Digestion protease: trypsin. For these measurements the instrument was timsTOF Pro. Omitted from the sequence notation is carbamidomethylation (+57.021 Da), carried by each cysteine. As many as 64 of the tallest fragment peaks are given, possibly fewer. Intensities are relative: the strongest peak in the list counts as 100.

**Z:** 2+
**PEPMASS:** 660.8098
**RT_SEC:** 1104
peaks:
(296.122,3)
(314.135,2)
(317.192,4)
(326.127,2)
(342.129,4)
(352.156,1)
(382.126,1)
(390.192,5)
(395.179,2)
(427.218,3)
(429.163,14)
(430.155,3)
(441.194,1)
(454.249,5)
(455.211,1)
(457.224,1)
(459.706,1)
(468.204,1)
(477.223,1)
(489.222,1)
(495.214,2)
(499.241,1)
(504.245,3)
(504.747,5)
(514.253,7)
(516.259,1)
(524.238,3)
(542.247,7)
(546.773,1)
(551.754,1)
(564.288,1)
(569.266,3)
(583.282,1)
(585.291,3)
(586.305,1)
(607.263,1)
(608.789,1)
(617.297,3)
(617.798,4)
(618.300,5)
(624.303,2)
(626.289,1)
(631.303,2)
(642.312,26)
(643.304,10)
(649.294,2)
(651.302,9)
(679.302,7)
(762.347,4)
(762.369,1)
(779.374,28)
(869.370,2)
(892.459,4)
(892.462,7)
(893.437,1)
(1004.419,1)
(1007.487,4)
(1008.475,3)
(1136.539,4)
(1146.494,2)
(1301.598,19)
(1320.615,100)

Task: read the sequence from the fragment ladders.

With a charge of 2+, the precursor at m/z 660.8098 amounts to 1319.605 Da as a neutral molecule.

y series from the C-terminal end, starting value H2O + H+ (19.018):
y 317.192: +298.174 = an unassigned stretch
y 454.249: +137.057 = H
y 585.291: +131.042 = M
y 642.312: +57.021 = G
y 779.374: +137.062 = H
y 892.459: +113.085 = L/I
y 1007.487: +115.028 = D
y 1136.539: +129.052 = E
MH+ exceeds the last y ion by 184.07, corresponding to possibly P + S

b ladder, starting at 1.007 for a proton, read from the N-terminus:
b 314.135: +313.128 = an unassigned stretch
b 429.163: +115.028 = D
b 542.247: +113.084 = L/I
b 679.302: +137.055 = H
b 1004.419: +325.117 = an unassigned stretch
b 1146.494: +142.075 = tentatively A + A
Delta (MH+ - H2O - last b): 156.11 = R

Reading, N- to C-terminus: [gap 184.07]EDLHGMH[gap 142.075]R (unresolved stretches are given as masses). Mass does not tell L from I, so L stands for either.

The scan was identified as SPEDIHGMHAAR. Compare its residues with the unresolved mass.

Gap 184.07 -> SP (184.085)
Gap 142.075 -> AA (142.074)
Its calculated mass is 1319.604 Da, and the precursor gives 1319.605.

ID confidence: firm, 99%
Peak assignments: b3-H2O at 296.122, b3 at 314.135, y3 at 317.192, HGM internal at 326.127, PED internal at 342.129, y7(2+) at 390.192, b4 at 429.163, y4 at 454.249, PEDI internal at 455.211, y9(2+) at 504.245, a5 at 514.253, b5-H2O at 524.238, b5 at 542.247, y5 at 585.291, y11-NH3(2+) at 608.789, y11(2+) at 617.297, y11(2+) iso1 at 617.798, y11(2+) iso2 at 618.300, y6 at 642.312, PEDIHG internal at 649.294, b6 at 679.302, y7-NH3 at 762.347, y7 at 779.374, y8 at 892.459, b9 at 1004.419, y9 at 1007.487, y10 at 1136.539, b11 at 1146.494, parent at 1320.615